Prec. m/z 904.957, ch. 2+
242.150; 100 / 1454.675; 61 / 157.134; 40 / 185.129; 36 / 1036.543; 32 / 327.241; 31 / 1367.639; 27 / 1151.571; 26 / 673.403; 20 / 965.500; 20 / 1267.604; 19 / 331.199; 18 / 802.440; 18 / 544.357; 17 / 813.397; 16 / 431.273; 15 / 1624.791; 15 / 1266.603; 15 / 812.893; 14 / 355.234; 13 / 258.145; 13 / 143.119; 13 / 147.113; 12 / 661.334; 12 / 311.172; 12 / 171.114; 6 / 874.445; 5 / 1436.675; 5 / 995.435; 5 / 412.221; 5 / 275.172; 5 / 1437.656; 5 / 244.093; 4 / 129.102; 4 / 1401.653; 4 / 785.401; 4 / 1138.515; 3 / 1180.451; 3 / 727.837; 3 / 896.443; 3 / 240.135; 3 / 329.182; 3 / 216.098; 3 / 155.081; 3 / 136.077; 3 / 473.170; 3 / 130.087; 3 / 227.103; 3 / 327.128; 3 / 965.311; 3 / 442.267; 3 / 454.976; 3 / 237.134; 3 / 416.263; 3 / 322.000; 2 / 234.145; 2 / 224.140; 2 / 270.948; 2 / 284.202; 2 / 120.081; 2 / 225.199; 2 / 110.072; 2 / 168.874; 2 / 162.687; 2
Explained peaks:
129.102,y1-H2O
130.087,y1-NH3
136.077,Y immonium
143.119,internal-LG-CO
147.113,y1
157.134,a2
171.114,internal-LG
185.129,b2
224.140,b3-H2O
242.150,b3
258.145,y2-NH3
275.172,y2
327.241,a4
355.234,b4
431.273,y3
442.267,b5
544.357,y4
673.403,y5
727.837,y12++
802.440,y6
812.893,y14++
813.397,y14++ isotope
896.443,precursor-NH3++
965.500,y7
1036.543,y8
1151.571,y9
1266.603,y10
1267.604,y10 isotope
1367.639,y11
1436.675,y12-H2O
1437.656,y12-NH3
1454.675,y12
1624.791,y14
Ranking:
- ALGLSTDDAYEELRQK | 0.99
Mods: none; Bonds covered: 14 of 15; Protein: Protein TASOR (TASOR, Q9UK61); Residues: 796-811; Measured neutral mass: 1807.899 Da; Order taken from the database: A1-L2

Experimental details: The sample is from Homo sapiens. Sample details: strain: HEK293T; material: cells; method: Q Exactive, data-dependent MS/MS. enzyme=trypsin. Ions fragmented via HCD.